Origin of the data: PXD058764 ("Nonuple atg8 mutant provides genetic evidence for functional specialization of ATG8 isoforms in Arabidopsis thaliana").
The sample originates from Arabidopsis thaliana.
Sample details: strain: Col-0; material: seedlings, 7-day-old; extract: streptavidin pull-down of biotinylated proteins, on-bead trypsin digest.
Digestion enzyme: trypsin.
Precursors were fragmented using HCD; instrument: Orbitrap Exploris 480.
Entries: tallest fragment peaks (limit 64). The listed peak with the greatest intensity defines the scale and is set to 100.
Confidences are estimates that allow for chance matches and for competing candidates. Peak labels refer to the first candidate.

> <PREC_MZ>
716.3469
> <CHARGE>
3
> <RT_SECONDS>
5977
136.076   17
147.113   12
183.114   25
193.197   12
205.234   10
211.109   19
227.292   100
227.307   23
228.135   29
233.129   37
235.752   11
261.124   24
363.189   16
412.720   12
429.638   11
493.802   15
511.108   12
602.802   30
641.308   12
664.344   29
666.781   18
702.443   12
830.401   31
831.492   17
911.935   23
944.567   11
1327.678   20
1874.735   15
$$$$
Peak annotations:
147.11  y1+ +K
363.19  y3+ +SE
702.44  y6+ +LIL
831.49  y7+ +E
944.57  y8+ +I
1327.68  y11+ +PC(mmts)H
664.34  y11++
830.40  y14++ +MSN
911.94  y15++ +Y
228.14  b2+ +IN
211.11  b2-NH3+
136.08  immonium Y
Match: INPYMSNPC(mmts)HIELILSEK - 99%
Mass error: -3.4 ppm | Cleavages seen: 9 of 17 | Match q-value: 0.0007